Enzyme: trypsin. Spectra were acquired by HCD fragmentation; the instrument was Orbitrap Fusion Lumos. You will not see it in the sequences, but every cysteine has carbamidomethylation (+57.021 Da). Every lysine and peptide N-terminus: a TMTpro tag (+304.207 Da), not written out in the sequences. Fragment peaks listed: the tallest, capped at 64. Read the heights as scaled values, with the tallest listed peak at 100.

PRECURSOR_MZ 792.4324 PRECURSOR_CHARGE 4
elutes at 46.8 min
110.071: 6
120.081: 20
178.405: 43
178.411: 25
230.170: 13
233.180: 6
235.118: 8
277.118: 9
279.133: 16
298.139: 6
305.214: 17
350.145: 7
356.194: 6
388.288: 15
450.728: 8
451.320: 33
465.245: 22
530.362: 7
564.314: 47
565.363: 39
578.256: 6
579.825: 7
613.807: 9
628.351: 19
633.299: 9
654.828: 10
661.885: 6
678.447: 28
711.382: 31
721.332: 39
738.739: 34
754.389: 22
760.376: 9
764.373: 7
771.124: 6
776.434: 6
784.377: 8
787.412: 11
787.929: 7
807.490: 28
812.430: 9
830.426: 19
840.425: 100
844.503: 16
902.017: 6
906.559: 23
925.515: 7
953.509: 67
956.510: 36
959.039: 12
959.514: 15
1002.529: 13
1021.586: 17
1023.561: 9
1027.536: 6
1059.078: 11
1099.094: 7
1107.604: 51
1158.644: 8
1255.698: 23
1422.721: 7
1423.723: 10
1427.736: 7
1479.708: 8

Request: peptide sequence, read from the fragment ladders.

The precursor m/z of 792.4324 at charge 4+ translates to a neutral mass of 3165.700 Da.

Stepping through the y ions from the C-terminus, beginning from water plus a proton (19.018):
y1 451.320: +432.302 = K(+304.21)
y2 565.363: +114.043 = N
y3 678.447: +113.084 = L/I
y4 807.490: +129.043 = E
y5 906.559: +99.069 = V
y6 1021.586: +115.027 = D
y7 1158.644: +137.058 = H
y8 1255.698: +97.054 = P
Intact peptide (MH+) less the final y ion: 1911.01 = a stretch of undetermined residues

b ladder (N-terminus first), start = proton (1.007):
b1 465.245: +464.238 = C(+57.02) with the terminal +304.21
b2 564.314: +99.069 = V
b3 711.382: +147.068 = F
b4 840.425: +129.043 = E
b5 953.509: +113.084 = L/I
b ion 1479.708: +526.199 = a stretch of undetermined residues

From b 1479.708, y 1255.698 and the neutral mass: 432.31 = K(+304.21)

These steps get as far as CVFEL{526.199}KPHDVELNK, leaving the gaps open. L = Leu or Ile.

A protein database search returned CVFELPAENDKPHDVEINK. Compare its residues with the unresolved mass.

The gap of 526.199 is PAEND, calculated 526.202.
The peptide's calculated mass is 3165.695 Da.

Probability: 99%
Fragment annotation:
110.071,imm. H
120.081,imm. F
235.118,int PH
277.118,int FE
298.139,int PAE
305.214,whole tag
350.145,int PHD
451.320,y1
465.245,b1
530.362,int KP
564.314,b2
565.363,y2
578.256,int PHDVE
579.825,y7²⁺
628.351,y8²⁺
678.447,y3
711.382,b3
738.739,y14³⁺
754.389,b14³⁺
776.434,y15³⁺
787.412,b15³⁺
787.929,precursor-H2O⁴⁺
807.490,y4
812.430,a4
830.426,b16³⁺
840.425,b4
844.503,y9²⁺
902.017,y10²⁺
906.559,y5
925.515,a5
953.509,b5
956.510,b11²⁺
959.039,y11²⁺
959.514,int PAENDK
1021.586,y6
1023.561,y12²⁺
1059.078,y13²⁺
1099.094,y14-NH3²⁺
1107.604,y14²⁺
1158.644,y7
1255.698,y8
1479.708,b10